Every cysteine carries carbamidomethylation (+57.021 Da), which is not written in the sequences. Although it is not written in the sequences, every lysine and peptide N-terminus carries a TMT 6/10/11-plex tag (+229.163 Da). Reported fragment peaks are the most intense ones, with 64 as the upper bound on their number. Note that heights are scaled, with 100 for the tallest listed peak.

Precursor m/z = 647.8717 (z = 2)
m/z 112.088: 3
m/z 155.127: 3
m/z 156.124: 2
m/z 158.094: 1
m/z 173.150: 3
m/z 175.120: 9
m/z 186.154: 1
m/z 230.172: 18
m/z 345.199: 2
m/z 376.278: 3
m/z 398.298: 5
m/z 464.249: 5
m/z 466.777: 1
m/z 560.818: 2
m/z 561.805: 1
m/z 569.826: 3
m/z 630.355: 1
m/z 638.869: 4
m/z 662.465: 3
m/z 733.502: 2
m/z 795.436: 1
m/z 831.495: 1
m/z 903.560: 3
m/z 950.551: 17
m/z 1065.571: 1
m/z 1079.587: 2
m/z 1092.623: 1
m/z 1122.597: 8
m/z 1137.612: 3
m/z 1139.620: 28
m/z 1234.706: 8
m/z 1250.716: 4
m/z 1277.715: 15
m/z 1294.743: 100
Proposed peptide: DKETSTR [0.90]
Modified residues: only the fixed ones
Elemental formula: C48[13C]8H97N13[15N]2O19
Calculated monoisotopic mass: 1293.7294 Da
Mass error: -0.4 ppm
Share of listed intensity explained: 61%
Cleavages seen: 4 of 6
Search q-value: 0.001
Protein's organism: Cupriavidus necator
Precursor neutral mass: 1293.729 Da
Order taken from the database: K2-E3, S5-T6
Marked peaks: {"imm(R-NH3)": 112.09, "y1-NH3": 158.09, "y1": 175.12, "intact tag": 230.17, "b1": 345.20, "y4": 464.25, "b4²⁺": 466.78, "b6²⁺": 560.82, "prec-H2O²⁺": 638.87, "b3": 831.50, "y6": 950.55, "prec": 1294.74}

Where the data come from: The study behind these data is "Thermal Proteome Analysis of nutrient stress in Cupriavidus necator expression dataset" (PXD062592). The sample analysed here came from Cupriavidus necator H16. The study examines how Cupriavidus necator H16 responds to nitrogen limitation, which induces PHA bioplastic production. Cells were grown 48 h in minimal gluconate medium with full or limited ammonium. They were compared by expression proteomics and by TMT-labelled thermal proteome profiling of intact cells across a heat gradient. The sample: strain: H16; material: cells. The protein sample was treated with trypsin for digestion. Spectrometer: Q Exactive. Fragments with a clear isotope pattern were recalculated as singly charged ions.